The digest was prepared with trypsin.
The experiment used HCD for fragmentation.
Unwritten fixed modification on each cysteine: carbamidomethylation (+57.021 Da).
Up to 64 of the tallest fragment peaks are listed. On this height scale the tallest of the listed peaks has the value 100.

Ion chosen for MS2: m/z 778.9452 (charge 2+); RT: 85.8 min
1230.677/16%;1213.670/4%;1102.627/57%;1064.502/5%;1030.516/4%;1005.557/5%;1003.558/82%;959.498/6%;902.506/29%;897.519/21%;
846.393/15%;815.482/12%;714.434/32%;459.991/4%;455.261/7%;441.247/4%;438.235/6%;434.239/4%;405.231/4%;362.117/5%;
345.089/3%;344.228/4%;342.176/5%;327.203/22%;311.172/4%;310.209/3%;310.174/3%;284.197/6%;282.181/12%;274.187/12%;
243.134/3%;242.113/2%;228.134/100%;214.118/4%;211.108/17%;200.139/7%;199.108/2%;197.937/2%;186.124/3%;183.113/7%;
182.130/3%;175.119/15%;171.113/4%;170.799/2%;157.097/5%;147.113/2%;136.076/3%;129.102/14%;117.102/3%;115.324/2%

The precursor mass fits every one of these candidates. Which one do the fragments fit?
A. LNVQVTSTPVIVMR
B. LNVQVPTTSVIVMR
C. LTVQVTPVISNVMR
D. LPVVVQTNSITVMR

Which one? A, LNVQVTSTPVIVMR. Matched b and y ions by option: 11 for A, 8 for B, 2 for C and 3 for D.

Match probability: 0.99
Peak identities: internal TP-28 (171.113), y1 (175.119), internal NV-28 (186.124), internal TP (199.108), a2 (200.139), b2-17 (211.108), internal NV (214.118), b2 (228.134), b3-17 (310.174), internal PVI (310.209), b3 (327.203), internal NVQ (342.176), y3 (405.231), b4-17 (438.235), internal NVQV (441.247), b4 (455.261), y6 (714.434), y7 (815.482), y8 (902.506), y9 (1003.558), y10 (1102.627), y11-17 (1213.670), y11 (1230.677)